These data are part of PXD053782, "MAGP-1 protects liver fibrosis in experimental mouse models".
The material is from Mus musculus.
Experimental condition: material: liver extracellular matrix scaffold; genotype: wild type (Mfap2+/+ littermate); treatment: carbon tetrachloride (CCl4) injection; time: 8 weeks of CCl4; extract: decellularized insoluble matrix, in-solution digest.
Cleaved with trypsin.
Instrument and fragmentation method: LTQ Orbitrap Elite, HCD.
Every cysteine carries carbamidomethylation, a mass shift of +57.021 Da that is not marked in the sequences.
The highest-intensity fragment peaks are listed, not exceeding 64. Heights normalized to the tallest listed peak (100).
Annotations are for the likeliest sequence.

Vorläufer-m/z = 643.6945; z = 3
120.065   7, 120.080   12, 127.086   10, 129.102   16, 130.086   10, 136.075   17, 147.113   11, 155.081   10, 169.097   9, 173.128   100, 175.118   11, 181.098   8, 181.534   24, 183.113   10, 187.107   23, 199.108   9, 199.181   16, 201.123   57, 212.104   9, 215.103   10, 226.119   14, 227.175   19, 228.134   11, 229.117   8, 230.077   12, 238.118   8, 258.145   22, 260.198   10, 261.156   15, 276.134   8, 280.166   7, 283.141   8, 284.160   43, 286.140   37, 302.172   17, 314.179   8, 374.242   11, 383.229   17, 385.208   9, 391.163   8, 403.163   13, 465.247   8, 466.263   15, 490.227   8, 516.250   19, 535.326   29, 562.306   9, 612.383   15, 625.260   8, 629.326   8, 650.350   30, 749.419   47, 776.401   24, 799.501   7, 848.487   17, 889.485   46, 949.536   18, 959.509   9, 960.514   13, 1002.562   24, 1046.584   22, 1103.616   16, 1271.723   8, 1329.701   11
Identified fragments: 120.080 is immonium F; 127.086 is internal GP-CO; 129.102 is y1-H2O; 130.086 is y1-NH3; 147.113 is y1; 155.081 is internal GP; 169.097 is internal PA; 173.128 is a2; 181.098 is internal PT-H2O; 183.113 is b2-H2O; 187.107 is internal VD-CO; 199.108 is internal PT; 201.123 is b2; 215.103 is internal VD; 226.119 is internal GPA; 258.145 is internal TVG; 260.198 is y2; 276.134 is internal FQ; 283.141 is internal GPAG; 284.160 is b3-H2O; 302.172 is b3; 383.229 is b4-H2O; 391.163 is internal DFQ; 466.263 is y8-H2O++; 490.227 is internal VDFQ; 535.326 is y4; 650.350 is y5; 749.419 is y6; 848.487 is y7; 949.536 is y8; 1046.584 is y9; 1103.616 is y10
Call: TVTVTVGPAGPTVVDFQLK (very strong, 99%)
Formula: C88H145N21O27 | Calculated monoisotopic mass: 1928.0619 Da | Precursor error: -0.1 ppm | Explained intensity: 59% | Cleavages seen: 11 of 18 | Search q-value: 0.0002 | Taxon: Mus musculus | Order taken from the database: T1-V2, V4-A9, F16-Q17
Likely also present: DGIILCELINK, charge 2, m/z 644.35; its peaks: 261.156 is y2; 286.140 is b3; 374.242 is y3; 776.401 is y6; 889.485 is y7; 1002.562 is y8